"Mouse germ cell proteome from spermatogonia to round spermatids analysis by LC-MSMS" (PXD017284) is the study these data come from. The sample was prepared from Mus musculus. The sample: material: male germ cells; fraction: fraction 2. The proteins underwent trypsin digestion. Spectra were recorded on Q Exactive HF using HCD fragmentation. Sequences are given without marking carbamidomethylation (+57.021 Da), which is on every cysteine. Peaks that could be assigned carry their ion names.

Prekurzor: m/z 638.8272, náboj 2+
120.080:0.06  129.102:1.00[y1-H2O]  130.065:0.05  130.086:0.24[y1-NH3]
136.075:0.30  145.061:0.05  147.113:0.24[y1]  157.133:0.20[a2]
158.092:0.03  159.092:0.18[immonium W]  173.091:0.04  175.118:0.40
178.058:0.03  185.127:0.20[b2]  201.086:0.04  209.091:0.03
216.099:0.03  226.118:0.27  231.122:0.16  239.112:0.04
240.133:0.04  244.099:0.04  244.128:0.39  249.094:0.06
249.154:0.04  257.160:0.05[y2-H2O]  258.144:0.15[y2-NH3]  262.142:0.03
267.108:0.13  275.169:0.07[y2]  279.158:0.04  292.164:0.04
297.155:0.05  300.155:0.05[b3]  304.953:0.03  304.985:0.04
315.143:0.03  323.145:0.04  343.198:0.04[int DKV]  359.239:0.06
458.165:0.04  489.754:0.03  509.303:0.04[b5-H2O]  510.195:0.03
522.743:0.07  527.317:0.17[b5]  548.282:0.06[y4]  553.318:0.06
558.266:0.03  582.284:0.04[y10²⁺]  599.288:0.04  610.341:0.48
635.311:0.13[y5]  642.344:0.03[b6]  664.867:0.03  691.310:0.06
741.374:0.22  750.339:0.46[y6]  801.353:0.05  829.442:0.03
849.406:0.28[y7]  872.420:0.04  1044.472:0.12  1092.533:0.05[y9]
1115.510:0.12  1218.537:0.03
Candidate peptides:
1) LADKVN(deam)SSWQK (0.99)
Explained intensity: 47%; Backbone bonds with an ion: 9 of 10; Source protein: Pyridoxal phosphate homeostasis protein (Plpbp, Q9Z2Y8); Protein positions: 122-132; Measured neutral mass: 1275.640 Da; Residues the ladder does not order: S8-W9